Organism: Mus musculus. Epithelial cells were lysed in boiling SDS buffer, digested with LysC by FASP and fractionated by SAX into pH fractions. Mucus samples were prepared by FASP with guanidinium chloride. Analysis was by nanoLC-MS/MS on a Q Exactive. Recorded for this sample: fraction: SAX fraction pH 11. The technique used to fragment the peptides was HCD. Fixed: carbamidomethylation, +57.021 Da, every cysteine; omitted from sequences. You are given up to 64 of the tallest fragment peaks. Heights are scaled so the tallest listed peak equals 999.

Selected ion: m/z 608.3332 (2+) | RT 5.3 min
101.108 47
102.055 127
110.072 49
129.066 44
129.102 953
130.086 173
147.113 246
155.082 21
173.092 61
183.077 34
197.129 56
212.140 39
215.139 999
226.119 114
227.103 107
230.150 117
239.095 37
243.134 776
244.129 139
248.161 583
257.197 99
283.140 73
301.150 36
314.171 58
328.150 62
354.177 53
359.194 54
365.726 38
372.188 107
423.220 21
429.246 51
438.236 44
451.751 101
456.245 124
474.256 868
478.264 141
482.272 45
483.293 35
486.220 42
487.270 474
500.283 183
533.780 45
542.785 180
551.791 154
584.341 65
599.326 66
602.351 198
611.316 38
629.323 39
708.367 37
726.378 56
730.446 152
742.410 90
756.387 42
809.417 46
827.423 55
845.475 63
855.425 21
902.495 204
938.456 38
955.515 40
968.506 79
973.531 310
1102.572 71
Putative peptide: LEAGDKKPETK (prob. 99%)
Formula: C52H90N14O19
Share of listed intensity explained: 87%
Bond coverage: 9 of 10
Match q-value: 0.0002
Taxon: Mus musculus
Stretches of unproven order: P8-E9
Assigned peaks:
101.108: immonium K
102.055: immonium E
129.066: int. AG
129.102: y1-H2O
130.086: y1-NH3
147.113: y1
215.139: a2
227.103: int. PE
230.150: y2-H2O
243.134: b2
244.129: int. DK
248.161: y2
257.197: int. KK
301.150: int. GDK
314.171: b3
328.150: int. PET
359.194: y3-H2O
365.726: y6^2+
372.188: int. AGDK
429.246: int. GDKK
451.751: y8^2+
456.245: y4-H2O
474.256: y4
478.264: y9-H2O^2+
483.293: int. KKPE
486.220: b5
487.270: y9^2+
542.785: y10-H2O^2+
551.791: y10^2+
584.341: y5-H2O
599.326: parent-H2O^2+
602.351: y5
730.446: y6
742.410: b7
845.475: y7
902.495: y8
955.515: y9-H2O
968.506: b9
973.531: y9
1102.572: y10